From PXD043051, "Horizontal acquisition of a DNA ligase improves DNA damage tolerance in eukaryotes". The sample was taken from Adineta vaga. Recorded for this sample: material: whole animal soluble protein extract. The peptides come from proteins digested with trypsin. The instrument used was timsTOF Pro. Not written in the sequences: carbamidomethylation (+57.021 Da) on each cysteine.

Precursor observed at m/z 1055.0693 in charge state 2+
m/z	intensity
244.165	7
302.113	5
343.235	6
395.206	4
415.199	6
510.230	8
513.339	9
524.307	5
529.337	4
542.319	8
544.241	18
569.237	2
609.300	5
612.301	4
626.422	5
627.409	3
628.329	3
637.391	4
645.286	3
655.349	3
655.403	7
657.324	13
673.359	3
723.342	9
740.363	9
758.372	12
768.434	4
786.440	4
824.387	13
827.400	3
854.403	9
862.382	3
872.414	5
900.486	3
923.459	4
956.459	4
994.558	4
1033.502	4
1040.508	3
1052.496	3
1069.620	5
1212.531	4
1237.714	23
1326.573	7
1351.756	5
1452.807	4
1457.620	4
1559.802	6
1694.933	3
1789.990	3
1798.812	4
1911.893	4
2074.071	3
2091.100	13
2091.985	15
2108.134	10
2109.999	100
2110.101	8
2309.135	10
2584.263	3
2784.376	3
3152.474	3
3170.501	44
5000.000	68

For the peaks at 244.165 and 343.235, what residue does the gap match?
It works out to 99.070, which fits valine (V) (residue mass 99.068).

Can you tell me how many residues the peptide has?
19 residues.

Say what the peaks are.
244.165: y2+ +PK
343.235: y3+ +V
513.339: y5+ +GL
626.422: y6+ +I
1069.620: y10+
1237.714: y12+ +PA
1351.756: y13+ +N
1452.807: y14+ +T
1694.933: y16+ +EL
302.113: b2+ +DW
415.199: b3+ +I
544.241: b4+ +E
657.324: b5+ +L
758.372: b6+ +T
872.414: b7+ +N
1040.508: b9+ +PA
1789.990: y17-H2O+
740.363: b6-H2O+
854.403: b7-H2O+
612.301: int PATNEV

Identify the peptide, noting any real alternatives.
DWIELTNPATNEVIGLVPK
Estimated confidence: almost certain

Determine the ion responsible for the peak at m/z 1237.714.
m/z 1237.714, ion y12+, the last 12 residues (PATNEVIGLVPK), charge 1+.

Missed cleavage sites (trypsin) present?
It has none.

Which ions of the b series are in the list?
b2, b3, b4, b5, b6, b7 and b9.